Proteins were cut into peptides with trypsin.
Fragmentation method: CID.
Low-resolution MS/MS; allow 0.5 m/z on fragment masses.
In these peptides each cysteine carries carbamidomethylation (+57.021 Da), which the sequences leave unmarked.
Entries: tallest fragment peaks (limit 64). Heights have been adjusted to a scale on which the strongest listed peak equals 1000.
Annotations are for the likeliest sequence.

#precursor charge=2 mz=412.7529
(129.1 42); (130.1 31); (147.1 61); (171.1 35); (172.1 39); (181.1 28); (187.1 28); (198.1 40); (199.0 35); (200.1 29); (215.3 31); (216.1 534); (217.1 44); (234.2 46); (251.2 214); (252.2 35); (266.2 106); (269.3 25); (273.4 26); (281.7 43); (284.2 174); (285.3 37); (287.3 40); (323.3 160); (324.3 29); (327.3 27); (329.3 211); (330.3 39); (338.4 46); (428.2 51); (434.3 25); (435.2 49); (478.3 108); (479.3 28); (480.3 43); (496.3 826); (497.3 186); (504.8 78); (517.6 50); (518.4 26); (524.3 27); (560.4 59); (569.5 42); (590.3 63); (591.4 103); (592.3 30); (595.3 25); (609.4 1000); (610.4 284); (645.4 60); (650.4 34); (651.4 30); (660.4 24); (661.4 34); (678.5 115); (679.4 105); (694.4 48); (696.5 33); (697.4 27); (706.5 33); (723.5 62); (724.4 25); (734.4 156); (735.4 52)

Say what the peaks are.
y_1 +K	147.1
y_2 +H	284.2
y_4 +VL	496.3
y_5 +I	609.4
y_6 +N	723.5
b_2 +TN	216.1
b_3 +I	329.3
b_4 +V	428.2
b_6 +LH	678.5
y_1-H2O	129.1
y_2-H2O	266.2
y_4-H2O	478.3
y_5-H2O	591.4
b_2-H2O	198.1
b_5-NH3	524.3
b_6-H2O	660.4
b_6-NH3	661.4
a_6	650.4
y_4 isotope	497.3
y_5 isotope	610.4
y_6 isotope	724.4

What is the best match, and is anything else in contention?
TNIVLHK
Match confidence: high, 99%

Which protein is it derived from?
Pyruvate carboxylase subunit A (AZI86_06345, A0A150WQ91, Bdellovibrio bacteriovorus), residues 419 to 425 (not unique: other genes encoding it, 3).